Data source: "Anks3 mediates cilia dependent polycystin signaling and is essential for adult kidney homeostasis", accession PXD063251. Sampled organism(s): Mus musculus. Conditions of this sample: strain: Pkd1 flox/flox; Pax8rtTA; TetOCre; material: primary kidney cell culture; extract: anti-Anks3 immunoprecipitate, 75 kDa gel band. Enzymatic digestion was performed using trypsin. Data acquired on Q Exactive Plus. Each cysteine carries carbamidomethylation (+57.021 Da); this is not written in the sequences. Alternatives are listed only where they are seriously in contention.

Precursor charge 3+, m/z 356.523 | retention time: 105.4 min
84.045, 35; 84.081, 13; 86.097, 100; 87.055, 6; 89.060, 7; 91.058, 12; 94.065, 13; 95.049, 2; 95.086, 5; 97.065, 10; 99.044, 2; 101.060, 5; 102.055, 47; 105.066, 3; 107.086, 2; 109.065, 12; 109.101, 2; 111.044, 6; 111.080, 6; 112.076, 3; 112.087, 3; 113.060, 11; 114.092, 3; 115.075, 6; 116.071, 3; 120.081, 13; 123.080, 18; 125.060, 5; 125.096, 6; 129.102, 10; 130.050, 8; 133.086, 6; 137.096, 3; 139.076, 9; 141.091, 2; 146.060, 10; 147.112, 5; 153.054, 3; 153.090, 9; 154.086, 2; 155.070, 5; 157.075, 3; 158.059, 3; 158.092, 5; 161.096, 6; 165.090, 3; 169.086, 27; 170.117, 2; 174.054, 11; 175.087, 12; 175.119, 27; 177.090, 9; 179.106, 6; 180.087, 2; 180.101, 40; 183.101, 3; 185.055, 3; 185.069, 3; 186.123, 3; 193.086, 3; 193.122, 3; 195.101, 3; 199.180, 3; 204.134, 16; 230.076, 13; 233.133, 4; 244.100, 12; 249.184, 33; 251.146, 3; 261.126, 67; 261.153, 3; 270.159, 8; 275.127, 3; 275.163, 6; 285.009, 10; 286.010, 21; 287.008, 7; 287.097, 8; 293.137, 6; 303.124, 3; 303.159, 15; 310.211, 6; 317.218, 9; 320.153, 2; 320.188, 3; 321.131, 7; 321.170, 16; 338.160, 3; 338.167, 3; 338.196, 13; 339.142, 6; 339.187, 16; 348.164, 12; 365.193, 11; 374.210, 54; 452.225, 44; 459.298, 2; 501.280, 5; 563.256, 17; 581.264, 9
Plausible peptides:
1. LM[+15.9949]LLESW[+3.9949]R | 90%
Mods: oxidation on M2 and oxidation to kynurenine on W7 | Monoisotopic mass: 1066.5481 Da | Share of listed intensity explained: 41% | Cleavages seen: 6 of 7 | Source protein: Crooked neck-like protein 1 (Crnkl1, P63154) | Protein positions: 591-598 | Taxon: Mus musculus | Observed mass: 1066.547 Da | Order not shown by the fragments: L1-M2
Interpreted peaks: y1 at 175.119; y2 at 365.193; y2²⁺ at 183.101; y3 at 452.225; y4 at 581.264; b2 at 261.126; b3 at 374.210; y1-NH3 at 158.092; y2-NH3 at 348.164; y4-H2O at 563.256; b3-CH4SO at 310.211; a2 at 233.133; imm. E-H2O at 84.045; imm. L/I at 86.097; imm. E at 102.055; imm. R-NH3 at 112.087